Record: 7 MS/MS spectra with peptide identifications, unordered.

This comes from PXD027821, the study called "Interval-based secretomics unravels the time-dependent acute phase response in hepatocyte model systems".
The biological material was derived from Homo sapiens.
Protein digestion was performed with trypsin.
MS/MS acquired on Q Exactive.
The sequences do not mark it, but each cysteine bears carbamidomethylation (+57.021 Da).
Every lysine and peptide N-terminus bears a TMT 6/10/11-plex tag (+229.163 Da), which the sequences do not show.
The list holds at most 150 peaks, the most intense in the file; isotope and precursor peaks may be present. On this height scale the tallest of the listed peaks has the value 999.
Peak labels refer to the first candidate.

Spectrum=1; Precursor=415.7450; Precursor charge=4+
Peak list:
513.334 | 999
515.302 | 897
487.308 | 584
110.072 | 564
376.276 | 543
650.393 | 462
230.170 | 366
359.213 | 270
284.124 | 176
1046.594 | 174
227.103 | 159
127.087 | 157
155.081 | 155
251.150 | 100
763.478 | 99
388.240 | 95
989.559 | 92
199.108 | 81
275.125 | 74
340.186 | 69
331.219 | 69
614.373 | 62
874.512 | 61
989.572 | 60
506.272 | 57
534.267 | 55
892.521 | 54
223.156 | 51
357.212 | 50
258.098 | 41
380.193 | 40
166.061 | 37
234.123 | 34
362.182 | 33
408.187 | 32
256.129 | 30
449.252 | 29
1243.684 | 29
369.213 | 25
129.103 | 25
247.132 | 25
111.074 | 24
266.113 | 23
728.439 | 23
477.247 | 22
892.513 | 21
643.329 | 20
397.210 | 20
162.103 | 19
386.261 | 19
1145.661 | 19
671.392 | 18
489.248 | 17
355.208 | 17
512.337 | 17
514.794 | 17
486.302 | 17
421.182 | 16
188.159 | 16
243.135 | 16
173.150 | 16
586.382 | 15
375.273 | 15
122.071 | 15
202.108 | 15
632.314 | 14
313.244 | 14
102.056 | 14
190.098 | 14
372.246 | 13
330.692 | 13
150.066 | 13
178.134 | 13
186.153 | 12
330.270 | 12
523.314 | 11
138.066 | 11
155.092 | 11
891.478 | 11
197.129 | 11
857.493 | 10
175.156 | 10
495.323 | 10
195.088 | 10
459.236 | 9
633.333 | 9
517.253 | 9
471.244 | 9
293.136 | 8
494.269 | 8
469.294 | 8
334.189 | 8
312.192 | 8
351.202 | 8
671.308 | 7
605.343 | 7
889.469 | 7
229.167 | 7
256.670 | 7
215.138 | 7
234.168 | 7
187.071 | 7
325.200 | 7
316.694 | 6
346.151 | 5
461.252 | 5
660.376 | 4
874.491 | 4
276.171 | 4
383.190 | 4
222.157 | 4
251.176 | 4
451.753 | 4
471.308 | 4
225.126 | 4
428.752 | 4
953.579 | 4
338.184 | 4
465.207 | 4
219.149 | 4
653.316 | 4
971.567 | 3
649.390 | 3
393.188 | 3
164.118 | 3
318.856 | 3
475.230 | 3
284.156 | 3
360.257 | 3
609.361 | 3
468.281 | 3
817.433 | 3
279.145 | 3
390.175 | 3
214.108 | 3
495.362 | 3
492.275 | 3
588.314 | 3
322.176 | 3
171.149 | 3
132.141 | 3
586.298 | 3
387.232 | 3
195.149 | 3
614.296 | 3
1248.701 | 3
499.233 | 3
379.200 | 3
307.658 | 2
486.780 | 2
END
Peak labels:
376.276  y(1) +K
513.334  y(2) +H
650.393  y(3) +H
763.478  y(4) +L
892.521  y(5) +E
989.572  y(6) +P
1046.594  y(7) +G
1145.661  y(8) +V
359.213  b(1) +E
515.302  b(3) +GV
614.373  b(4) +V
671.392  b(5) +G
495.323  y(2)-H2O
874.512  y(5)-H2O
971.567  y(6)-H2O
486.780  y(6)-NH3(2+)
514.794  y(7)-H2O(2+)
331.219  a(1)
388.240  a(2)
487.308  a(3)
127.087  int(GP-CO)
155.081  int(GP)
199.108  int(PE-CO)
215.138  int(EL-CO)
223.156  int(LH-CO)
227.103  int(PE)
243.135  int(EL)
247.132  int(HH-CO)
251.150  int(LH)
266.113  int(GPE-H2O)
275.125  int(HH)
284.124  int(GPE)
322.176  int(PEL-H2O)
340.186  int(PEL)
362.182  int(ELH-H2O)
380.193  int(ELH)
383.190  int(VGPE)
397.210  int(GPEL)
477.247  int(PELH)
517.253  int(ELHH)
102.056  Imm-E
110.072  Imm-H
230.170  intact tag
111.074  Imm-H iso1
Match: EGVVGPELHHK
Match confidence: 99%
Close rivals: none in contention
Chemical formula: C69[13C]8H124N18[15N]2O20; Protein's organism: Homo sapiens; Neutral mass: 1658.951 Da

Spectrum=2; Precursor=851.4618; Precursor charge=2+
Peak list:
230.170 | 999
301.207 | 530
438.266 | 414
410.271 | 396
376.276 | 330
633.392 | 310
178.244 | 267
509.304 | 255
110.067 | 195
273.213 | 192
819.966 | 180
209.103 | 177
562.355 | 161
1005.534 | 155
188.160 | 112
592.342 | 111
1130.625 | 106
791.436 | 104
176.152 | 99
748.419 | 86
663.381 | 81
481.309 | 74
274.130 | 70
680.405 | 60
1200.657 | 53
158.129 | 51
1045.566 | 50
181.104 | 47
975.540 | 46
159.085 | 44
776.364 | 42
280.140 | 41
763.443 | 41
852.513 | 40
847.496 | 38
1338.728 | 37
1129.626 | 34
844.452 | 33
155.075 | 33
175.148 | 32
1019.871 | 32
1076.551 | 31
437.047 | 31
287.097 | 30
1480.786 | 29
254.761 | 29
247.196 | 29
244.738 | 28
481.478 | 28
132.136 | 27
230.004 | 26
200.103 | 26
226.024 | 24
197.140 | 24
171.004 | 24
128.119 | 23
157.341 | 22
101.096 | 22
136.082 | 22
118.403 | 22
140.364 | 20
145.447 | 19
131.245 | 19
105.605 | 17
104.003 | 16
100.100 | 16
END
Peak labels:
376.276  y(1) +K
562.355  y(2) +W
633.392  y(3) +A
748.419  y(4) +D
847.496  y(5) +V
975.540  y(6) +Q
301.207  b(1) +A
438.266  b(2) +H
509.304  b(3) +A
1129.626  y(8)-CH4SO
1200.657  y(9)-CH4SO
592.342  b(4)-CH4SO
663.381  b(5)-CH4SO
791.436  b(6)-CH4SO
1005.534  b(8)-CH4SO
273.213  a(1)
410.271  a(2)
481.309  a(3)
200.103  int(AQ)
209.103  int(HA)
230.170  intact tag
Match: AHAM(ox)AQVDAWK
Match confidence: 99%
Close rivals: none in contention
Chemical formula: C70[13C]8H122N18[15N]2O20S; Neutral mass: 1700.909 Da

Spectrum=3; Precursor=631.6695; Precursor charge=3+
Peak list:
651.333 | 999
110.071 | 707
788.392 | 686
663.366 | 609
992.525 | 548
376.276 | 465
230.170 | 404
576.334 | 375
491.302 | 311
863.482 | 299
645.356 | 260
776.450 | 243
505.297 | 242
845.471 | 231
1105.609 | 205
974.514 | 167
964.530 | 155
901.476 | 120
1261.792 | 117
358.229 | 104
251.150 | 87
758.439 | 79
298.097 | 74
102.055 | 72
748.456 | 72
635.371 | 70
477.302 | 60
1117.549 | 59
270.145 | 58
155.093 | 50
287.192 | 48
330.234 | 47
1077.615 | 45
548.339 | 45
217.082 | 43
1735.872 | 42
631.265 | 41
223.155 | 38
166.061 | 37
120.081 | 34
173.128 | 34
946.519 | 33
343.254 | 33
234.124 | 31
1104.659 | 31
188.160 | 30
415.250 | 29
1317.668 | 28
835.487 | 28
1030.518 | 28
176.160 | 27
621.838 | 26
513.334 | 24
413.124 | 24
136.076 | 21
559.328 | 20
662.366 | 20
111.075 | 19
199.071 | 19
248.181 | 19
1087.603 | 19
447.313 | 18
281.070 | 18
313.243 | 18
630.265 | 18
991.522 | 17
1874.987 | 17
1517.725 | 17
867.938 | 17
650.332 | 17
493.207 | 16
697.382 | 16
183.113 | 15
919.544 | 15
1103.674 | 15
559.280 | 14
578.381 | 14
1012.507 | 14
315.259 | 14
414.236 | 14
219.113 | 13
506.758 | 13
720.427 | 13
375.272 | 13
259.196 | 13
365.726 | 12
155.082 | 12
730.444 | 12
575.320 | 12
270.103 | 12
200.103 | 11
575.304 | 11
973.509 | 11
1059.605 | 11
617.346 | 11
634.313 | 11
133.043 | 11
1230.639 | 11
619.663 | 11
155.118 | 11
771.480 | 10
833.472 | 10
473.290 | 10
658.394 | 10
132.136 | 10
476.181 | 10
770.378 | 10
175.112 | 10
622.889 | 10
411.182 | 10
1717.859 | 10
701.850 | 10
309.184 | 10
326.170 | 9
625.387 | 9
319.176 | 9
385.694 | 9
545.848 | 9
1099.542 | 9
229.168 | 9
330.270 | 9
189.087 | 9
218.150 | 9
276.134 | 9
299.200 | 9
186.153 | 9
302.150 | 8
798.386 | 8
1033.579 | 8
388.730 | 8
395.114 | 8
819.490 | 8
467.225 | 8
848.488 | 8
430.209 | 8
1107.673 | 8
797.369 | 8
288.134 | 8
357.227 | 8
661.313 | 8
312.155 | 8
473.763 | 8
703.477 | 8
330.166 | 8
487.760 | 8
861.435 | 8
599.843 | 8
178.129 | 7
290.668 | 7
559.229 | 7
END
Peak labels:
376.276  y(1) +K
491.302  y(2) +D
651.333  y(3) +C
326.170  y(3)(2+)
788.392  y(4) +H
901.476  y(5) +L
1030.518  y(6) +E
1117.549  y(7) +S
559.280  y(7)(2+)
1230.639  y(8) +L
1317.668  y(9) +S
287.192  b(1) +G
358.229  b(2) +A
505.297  b(3) +F
576.334  b(4) +A
663.366  b(5) +S
776.450  b(6) +L
863.482  b(7) +S
992.525  b(8) +E
1105.609  b(9) +L
621.838  b(10)(2+) +H
701.850  b(11)(2+) +C
1517.725  b(12) +D
473.290  y(2)-H2O
770.378  y(4)-H2O
385.694  y(4)-H2O(2+)
1012.507  y(6)-H2O
506.758  y(6)-H2O(2+)
1099.542  y(7)-H2O
650.332  y(9)-H2O(2+)
645.356  b(5)-H2O
758.439  b(6)-H2O
845.471  b(7)-H2O
974.514  b(8)-H2O
1087.603  b(9)-H2O
259.196  a(1)
330.234  a(2)
477.302  a(3)
548.339  a(4)
635.371  a(5)
748.456  a(6)
835.487  a(7)
964.530  a(8)
1077.615  a(9)
189.087  int(SE-CO)
199.071  int(SE-H2O)
217.082  int(SE)
219.113  int(AF)
223.155  int(LH-CO)
251.150  int(LH)
270.103  int(HC-CO)
298.097  int(HC)
312.155  int(LSE-H2O)
330.166  int(LSE)
411.182  int(LHC)
413.124  int(HCD)
467.225  int(SELH)
102.055  Imm-E
110.071  Imm-H
120.081  Imm-F
133.043  Imm-C(cam)
230.170  intact tag
111.075  Imm-H iso1
Match: GAFASLSELHCDK
Match confidence: 99%
Close rivals: none in contention
Chemical formula: C77[13C]8H135N19[15N]2O25S; Protein's organism: Bos taurus; Neutral mass: 1891.987 Da

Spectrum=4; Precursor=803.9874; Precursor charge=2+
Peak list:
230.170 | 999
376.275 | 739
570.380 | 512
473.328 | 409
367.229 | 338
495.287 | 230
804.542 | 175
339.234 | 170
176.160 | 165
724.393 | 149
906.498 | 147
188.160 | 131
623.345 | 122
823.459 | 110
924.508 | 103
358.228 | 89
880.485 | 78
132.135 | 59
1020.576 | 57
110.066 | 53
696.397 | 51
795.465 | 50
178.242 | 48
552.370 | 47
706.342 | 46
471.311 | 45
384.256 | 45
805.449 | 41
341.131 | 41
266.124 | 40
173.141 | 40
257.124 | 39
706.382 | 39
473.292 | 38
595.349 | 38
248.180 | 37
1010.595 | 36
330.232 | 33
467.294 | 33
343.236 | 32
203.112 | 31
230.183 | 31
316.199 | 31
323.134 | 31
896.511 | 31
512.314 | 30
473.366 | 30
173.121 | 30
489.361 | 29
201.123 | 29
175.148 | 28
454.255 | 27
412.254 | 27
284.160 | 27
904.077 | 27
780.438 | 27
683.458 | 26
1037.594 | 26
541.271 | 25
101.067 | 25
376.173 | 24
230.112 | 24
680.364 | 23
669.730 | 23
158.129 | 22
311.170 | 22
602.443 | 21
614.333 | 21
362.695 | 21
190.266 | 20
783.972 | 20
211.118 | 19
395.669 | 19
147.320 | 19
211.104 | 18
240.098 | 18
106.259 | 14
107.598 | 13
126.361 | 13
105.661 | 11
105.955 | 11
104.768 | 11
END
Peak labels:
376.275  y(1) +K
473.328  y(2) +P
570.380  y(3) +P
683.458  y(4) +I
367.229  b(1) +H
495.287  b(2) +Q
623.345  b(3) +Q
724.393  b(4) +T
823.459  b(5) +V
924.508  b(6) +T
1037.594  b(7) +I
552.370  y(3)-H2O
706.382  b(4)-H2O
906.498  b(6)-H2O
339.234  a(1)
467.294  a(2)
595.349  a(3)
696.397  a(4)
795.465  a(5)
896.511  a(6)
201.123  int(TV)
230.112  int(QT)
257.124  int(QQ)
230.170  intact tag
Match: HQQTVTIPPK
Match confidence: 99%
Close rivals: none in contention
Chemical formula: C67[13C]8H125N17[15N]2O19; Protein's organism: Homo sapiens; Neutral mass: 1605.960 Da

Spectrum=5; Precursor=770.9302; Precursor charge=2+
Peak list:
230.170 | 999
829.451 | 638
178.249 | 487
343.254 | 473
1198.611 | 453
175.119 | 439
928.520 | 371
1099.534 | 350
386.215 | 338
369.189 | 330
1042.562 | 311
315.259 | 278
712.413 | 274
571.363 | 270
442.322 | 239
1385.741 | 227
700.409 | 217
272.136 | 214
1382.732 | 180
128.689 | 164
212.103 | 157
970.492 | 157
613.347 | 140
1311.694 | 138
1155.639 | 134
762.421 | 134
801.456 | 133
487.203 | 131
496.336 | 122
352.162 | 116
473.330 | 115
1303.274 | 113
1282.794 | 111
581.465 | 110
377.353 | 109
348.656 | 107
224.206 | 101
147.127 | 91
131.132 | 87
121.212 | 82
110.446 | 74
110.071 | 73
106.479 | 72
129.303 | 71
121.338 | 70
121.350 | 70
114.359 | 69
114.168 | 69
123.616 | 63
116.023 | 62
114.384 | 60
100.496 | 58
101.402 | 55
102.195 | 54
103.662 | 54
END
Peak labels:
175.119  y(1) +R
386.215  y(3) +PN
613.347  y(5) +NI
712.413  y(6) +V
970.492  y(8) +EE
1099.534  y(9) +E
1198.611  y(10) +V
343.254  b(1) +L
442.322  b(2) +V
571.363  b(3) +E
700.409  b(4) +E
829.451  b(5) +E
928.520  b(6) +V
1042.562  b(7) +N
1155.639  b(8) +I
272.136  y(2)-NH3
369.189  y(3)-NH3
315.259  a(1)
801.456  a(5)
762.421  precursor-NH3(2+)
212.103  int(PN)
487.203  int(VEEE)
230.170  intact tag
131.132  tag reporter
Match: LVEEEVNIPNR
Match confidence: 99%
Close rivals: none in contention
Chemical formula: C64[13C]4H114N17[15N]O22; Protein's organism: Homo sapiens; Neutral mass: 1539.846 Da

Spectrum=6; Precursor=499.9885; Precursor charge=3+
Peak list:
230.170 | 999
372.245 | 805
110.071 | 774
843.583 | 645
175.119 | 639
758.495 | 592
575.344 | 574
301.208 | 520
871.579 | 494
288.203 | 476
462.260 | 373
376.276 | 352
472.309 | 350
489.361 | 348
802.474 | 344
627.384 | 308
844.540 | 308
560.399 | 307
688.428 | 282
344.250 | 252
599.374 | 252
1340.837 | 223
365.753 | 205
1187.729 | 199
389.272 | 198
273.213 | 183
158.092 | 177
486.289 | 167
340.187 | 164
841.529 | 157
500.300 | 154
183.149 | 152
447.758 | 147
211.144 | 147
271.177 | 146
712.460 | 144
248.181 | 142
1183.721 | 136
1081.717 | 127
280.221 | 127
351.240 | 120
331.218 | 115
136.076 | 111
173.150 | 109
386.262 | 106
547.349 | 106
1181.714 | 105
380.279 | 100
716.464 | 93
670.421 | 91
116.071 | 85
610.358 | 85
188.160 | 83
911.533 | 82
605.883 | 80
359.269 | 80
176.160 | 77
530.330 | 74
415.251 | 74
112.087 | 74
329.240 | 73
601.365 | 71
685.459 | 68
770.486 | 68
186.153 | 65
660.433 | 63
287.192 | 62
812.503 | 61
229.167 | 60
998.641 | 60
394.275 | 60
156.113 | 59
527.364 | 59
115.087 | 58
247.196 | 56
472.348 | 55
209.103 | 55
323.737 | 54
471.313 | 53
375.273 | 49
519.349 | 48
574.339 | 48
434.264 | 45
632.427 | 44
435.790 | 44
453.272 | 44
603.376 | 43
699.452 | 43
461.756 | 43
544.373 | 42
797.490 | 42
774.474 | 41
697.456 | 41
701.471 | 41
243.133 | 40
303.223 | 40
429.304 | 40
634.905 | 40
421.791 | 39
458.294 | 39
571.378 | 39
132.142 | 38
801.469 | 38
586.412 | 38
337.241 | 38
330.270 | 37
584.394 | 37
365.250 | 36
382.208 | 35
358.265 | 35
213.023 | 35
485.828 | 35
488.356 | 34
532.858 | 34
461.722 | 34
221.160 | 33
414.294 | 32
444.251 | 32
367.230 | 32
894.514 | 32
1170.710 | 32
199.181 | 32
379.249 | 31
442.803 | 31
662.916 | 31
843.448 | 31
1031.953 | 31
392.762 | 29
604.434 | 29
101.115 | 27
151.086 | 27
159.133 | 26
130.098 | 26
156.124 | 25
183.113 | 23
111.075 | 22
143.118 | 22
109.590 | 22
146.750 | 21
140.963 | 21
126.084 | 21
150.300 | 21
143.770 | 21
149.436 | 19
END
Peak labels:
175.119  y(1) +R
288.203  y(2) +L
530.330  y(4) +LE
627.384  y(5) +P
797.490  y(7) +GI
911.533  y(8) +N
701.471  b(2) +KN
351.240  b(2)(2+)
758.495  b(3) +G
871.579  b(4) +I
1081.717  b(6) +PL
605.883  b(7)(2+) +E
158.092  y(1)-NH3
271.177  y(2)-NH3
610.358  y(5)-NH3
894.514  y(8)-NH3
447.758  y(8)-NH3(2+)
843.583  a(4)
340.187  int(PLE)
382.208  int(NGIP)
453.272  int(IPLE)
112.087  Imm-R-NH3
230.170  intact tag
Match: KNGIPLELR
Match confidence: 99%
Close rivals: none in contention
Chemical formula: C62[13C]8H122N16[15N]2O17; Neutral mass: 1496.944 Da

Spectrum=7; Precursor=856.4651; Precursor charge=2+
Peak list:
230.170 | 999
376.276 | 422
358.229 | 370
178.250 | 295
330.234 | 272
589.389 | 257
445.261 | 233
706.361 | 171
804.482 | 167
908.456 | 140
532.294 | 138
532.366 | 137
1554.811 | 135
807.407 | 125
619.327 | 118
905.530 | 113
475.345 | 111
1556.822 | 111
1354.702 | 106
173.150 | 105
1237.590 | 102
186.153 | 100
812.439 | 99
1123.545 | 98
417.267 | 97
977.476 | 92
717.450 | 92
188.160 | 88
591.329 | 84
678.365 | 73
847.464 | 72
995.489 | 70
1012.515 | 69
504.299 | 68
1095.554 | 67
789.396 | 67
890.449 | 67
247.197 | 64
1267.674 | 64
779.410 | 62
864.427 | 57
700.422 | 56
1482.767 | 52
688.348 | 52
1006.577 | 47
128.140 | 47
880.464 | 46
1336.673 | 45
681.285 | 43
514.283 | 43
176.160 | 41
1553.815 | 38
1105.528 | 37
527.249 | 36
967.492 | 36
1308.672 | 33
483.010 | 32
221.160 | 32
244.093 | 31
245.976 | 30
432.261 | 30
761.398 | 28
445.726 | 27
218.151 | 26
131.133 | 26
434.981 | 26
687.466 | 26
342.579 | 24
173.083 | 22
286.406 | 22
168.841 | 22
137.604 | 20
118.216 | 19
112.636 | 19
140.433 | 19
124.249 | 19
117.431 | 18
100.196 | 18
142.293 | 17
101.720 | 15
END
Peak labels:
376.276  y(1) +K
475.345  y(2) +V
532.366  y(3) +G
589.389  y(4) +G
717.450  y(5) +Q
804.482  y(6) +S
905.530  y(7) +T
1006.577  y(8) +T
1267.674  y(11) +SSS
1354.702  y(12) +S
358.229  b(1) +Q
445.261  b(2) +S
532.294  b(3) +S
619.327  b(4) +S
706.361  b(5) +S
807.407  b(6) +T
908.456  b(7) +T
995.489  b(8) +S
1123.545  b(9) +Q
1237.590  b(11) +GG
700.422  y(5)-NH3
514.283  b(3)-H2O
688.348  b(5)-H2O
789.396  b(6)-H2O
890.449  b(7)-H2O
977.476  b(8)-H2O
1105.528  b(9)-H2O
330.234  a(1)
417.267  a(2)
504.299  a(3)
591.329  a(4)
678.365  a(5)
779.410  a(6)
880.464  a(7)
967.492  a(8)
1095.554  a(9)
847.464  precursor-H2O(2+)
230.170  intact tag
128.140  tag reporter
131.133  tag reporter
Match: QSSSSTTSQGGVK
Match confidence: 99%
Close rivals: none in contention
Chemical formula: C64[13C]8H124N18[15N]2O27; Protein's organism: Homo sapiens; Neutral mass: 1710.916 Da